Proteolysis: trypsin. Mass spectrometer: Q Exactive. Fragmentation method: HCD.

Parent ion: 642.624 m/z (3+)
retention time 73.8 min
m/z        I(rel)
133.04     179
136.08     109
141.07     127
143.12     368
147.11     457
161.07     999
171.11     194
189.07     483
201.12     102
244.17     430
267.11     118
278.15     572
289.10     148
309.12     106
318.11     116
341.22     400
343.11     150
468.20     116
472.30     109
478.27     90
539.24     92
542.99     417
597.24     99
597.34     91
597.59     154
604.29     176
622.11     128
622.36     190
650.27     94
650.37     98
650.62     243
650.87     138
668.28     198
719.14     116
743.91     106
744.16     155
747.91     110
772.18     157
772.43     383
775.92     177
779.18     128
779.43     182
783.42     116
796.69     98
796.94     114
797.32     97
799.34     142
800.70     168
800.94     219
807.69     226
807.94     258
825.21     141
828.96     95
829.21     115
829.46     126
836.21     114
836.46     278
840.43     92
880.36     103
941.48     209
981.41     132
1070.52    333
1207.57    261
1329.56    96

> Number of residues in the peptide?
Residue count: 17.

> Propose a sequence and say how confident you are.
* GMEAC[+57.0215]GIHETTFNSIMK: 99%

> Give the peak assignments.
161.07,a2
278.15,y2
189.07,b2
147.11,y1
1070.52,y9
1207.57,y10
941.48,y8
133.04,imm C(cam)
604.29,y10²⁺
289.10,int AC[+57.0215]G
468.20,int C[+57.0215]GIH
318.11,b3
840.43,y7
478.27,y4

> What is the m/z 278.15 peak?
Assignment for m/z 278.15: y2, i.e. the last 2 residues (MK), charge 1+.